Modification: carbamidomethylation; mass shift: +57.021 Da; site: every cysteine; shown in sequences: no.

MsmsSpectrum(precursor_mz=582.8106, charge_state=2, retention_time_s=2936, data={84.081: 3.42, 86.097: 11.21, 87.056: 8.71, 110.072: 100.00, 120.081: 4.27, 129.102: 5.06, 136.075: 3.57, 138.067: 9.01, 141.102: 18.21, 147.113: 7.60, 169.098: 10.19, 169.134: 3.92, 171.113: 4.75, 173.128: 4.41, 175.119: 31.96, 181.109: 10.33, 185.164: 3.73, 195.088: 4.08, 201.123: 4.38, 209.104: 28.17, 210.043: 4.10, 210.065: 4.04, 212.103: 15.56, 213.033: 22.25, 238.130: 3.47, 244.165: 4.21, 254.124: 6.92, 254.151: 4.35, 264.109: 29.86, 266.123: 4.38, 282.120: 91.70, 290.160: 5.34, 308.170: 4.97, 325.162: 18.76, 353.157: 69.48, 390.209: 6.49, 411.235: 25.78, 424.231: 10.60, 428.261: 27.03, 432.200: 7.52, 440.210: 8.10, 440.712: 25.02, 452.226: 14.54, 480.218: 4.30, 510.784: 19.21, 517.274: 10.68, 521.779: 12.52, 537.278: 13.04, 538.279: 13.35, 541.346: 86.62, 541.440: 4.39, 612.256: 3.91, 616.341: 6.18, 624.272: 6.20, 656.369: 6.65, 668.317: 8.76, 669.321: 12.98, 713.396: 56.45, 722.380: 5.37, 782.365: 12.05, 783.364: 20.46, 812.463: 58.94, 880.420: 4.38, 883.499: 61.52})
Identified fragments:
m/z 175.119: y1 +R
m/z 428.261: y4 +PGV
m/z 541.346: y5 +I
m/z 656.369: y6 +D
m/z 713.396: y7 +G
m/z 812.463: y8 +V
m/z 883.499: y9 +A
m/z 510.784: y10++ +H
m/z 282.120: b3 +SGH
m/z 353.157: b4 +A
m/z 452.226: b5 +V
m/z 624.272: b7 +GD
m/z 411.235: y4-NH3
m/z 264.109: b3-H2O
m/z 254.124: a3
m/z 325.162: a4
m/z 424.231: a5
m/z 171.113: int. AV
m/z 181.109: int. HA-CO
m/z 195.088: int. GH
m/z 209.104: int. HA
m/z 254.151: int. PGV
m/z 266.123: int. GHA
m/z 308.170: int. HAV
m/z 86.097: Imm-L/I
m/z 110.072: Imm-H
Call: SGHAVGDIPGVR (0.99)
PTMs: none
Chemical formula: C49H81N17O16
Calculated mass: 1163.6047 Da
Matched intensity: 71%
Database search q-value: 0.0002
Protein: Small ribosomal subunit protein uS12 (rps-23, Q19877)
Order not fixed by the main ion series: S1-G2, P9-V11

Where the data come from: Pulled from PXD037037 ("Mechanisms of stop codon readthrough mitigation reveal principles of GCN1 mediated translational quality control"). The study's record names Caenorhabditis elegans and Homo sapiens. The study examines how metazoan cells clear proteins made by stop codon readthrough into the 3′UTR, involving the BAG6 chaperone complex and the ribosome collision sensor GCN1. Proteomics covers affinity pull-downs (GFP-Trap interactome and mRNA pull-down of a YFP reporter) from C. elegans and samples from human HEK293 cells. Cleavage enzyme: trypsin. Mass spectrometer: Q Exactive HF. Fragmentation method: HCD.